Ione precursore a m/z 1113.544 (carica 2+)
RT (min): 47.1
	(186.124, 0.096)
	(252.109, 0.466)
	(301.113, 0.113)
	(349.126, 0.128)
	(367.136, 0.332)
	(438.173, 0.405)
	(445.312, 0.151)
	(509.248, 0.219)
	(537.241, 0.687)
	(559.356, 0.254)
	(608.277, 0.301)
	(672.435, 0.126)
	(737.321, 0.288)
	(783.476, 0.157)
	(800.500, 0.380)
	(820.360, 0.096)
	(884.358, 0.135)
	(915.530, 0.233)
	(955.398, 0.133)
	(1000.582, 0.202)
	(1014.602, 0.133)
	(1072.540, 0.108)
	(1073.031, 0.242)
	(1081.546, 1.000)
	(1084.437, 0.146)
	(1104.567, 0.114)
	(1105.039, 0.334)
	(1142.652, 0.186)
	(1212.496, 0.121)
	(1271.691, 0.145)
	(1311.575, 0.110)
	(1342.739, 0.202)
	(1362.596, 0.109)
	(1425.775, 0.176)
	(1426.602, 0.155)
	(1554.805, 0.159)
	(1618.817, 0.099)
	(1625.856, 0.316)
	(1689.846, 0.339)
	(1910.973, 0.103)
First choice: HNDAVAEM(ox)AEQVDQLNK(cam)LK
Est. probability: 0.55
Not ruled out: HNDAVAEM(ox)AEQVDQLNKLK(cam), probability 0.15; anything else, probability 0.30
Neutral mass: 2225.073 Da
Explained peaks (best match): 252.11 is b2 | 301.11 is int(NDA) | 349.13 is b3-H2O | 367.14 is b3 | 438.17 is b4 | 445.31 is y3 | 509.25 is a5 | 537.24 is b5 | 559.36 is y4 | 608.28 is b6 | 672.44 is y5 | 737.32 is b7 | 783.48 is y6-NH3 | 800.50 is y6 | 820.36 is b8-CH4SO | 884.36 is b8 | 915.53 is y7 | 955.40 is b9 | 1014.60 is y8 | 1081.55 is p-CH4SO++ | 1084.44 is b10 | 1105.04 is p-NH3++ | 1142.65 is y9 | 1212.50 is b11 | 1271.69 is y10 | 1311.58 is b12 | 1342.74 is y11 | 1362.60 is b13-CH4SO | 1425.78 is y12-CH4SO | 1426.60 is b13 | 1554.81 is y13-CH4SO | 1618.82 is y13 | 1625.86 is y14-CH4SO | 1689.85 is y14 | 1910.97 is y17-CH4SO

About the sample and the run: The sample was obtained from Drosophila melanogaster. Sample conditions: material: flight muscle. Proteolysis was carried out with trypsin. MS/MS on Q Exactive HF, fragmentation by HCD.